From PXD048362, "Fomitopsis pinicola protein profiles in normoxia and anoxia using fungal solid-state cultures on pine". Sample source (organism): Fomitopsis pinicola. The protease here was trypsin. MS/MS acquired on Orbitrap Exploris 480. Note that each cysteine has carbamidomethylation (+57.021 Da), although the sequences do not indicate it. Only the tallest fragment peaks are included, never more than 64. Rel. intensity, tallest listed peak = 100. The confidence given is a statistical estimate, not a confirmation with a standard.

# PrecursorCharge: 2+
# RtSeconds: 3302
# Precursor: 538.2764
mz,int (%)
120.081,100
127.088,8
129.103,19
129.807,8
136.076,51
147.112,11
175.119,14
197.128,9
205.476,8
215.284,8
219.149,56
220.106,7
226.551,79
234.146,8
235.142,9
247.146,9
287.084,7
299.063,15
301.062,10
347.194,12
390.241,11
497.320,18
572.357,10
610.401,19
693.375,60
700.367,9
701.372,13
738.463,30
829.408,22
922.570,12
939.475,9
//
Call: FVEFYGVSK (fairly high, 85%)
Formula: C53H74N10O14; Calculated mass: 1074.5386 Da; Precursor error: -0.3 ppm; Share of listed intensity explained: 45%; Bond coverage: 5 of 8; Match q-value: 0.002; Measured neutral mass: 1074.538 Da; Specificity: one end was not made by the enzyme; Stretches of unproven order: F1-V2, F4-Y5, G6-V7
Fragment matches: 120.08: imm(F), 129.10: y1-18, 136.08: imm(Y), 147.11: y1, 219.15: a2, 234.15: y2, 247.15: b2, 390.24: y4, 700.37: y6, 829.41: y7